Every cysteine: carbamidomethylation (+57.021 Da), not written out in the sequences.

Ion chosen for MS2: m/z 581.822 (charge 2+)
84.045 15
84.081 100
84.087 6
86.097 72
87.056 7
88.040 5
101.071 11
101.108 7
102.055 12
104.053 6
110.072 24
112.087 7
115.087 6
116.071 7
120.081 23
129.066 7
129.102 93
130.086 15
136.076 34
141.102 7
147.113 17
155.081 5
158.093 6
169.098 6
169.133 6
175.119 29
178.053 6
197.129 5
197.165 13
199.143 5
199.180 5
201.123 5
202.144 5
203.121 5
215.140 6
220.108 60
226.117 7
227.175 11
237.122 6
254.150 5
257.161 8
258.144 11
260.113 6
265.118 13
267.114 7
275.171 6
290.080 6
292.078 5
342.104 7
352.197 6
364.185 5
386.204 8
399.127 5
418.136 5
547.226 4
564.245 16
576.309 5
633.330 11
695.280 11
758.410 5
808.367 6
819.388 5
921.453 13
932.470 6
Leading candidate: KILLMCEQK (confident)
PTMs: only the fixed ones; Elemental formula: C50H91N13O14S2; Monoisotopic mass: 1161.6250 Da; Share of listed intensity explained: 51%; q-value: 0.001; Source protein: Coatomer alpha subunit, putative (PF3D7_0606700, C6KSR5); Protein positions: 1430-1438; Organism: Plasmodium falciparum; Measured neutral mass: 1161.629 Da; Order not shown by the fragments: K1-I2, C6-E7
Peak labels:
* 84.045 = E-H2O immonium
* 84.081 = K-NH3 immonium
* 86.097 = L/I immonium
* 101.071 = Q immonium
* 101.108 = a1
* 102.055 = E immonium
* 104.053 = M immonium
* 129.102 = y1-H2O
* 130.086 = y1-NH3
* 147.113 = y1
* 257.161 = y2-H2O
* 258.144 = y2-NH3
* 275.171 = y2
* 386.204 = y3-H2O
* 418.136 = CEQ internal
* 564.245 = y4
* 695.280 = y5
* 808.367 = y6
* 921.453 = y7

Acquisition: The material is from Plasmodium falciparum 3D7. Experimental condition: genotype: episomal PfRbx1-myc expression; treatment: Myc-Trap immunoprecipitation; extract: anti-Myc immunoprecipitate eluate. Digestion enzyme: trypsin. Measured on Q Exactive HF (HCD).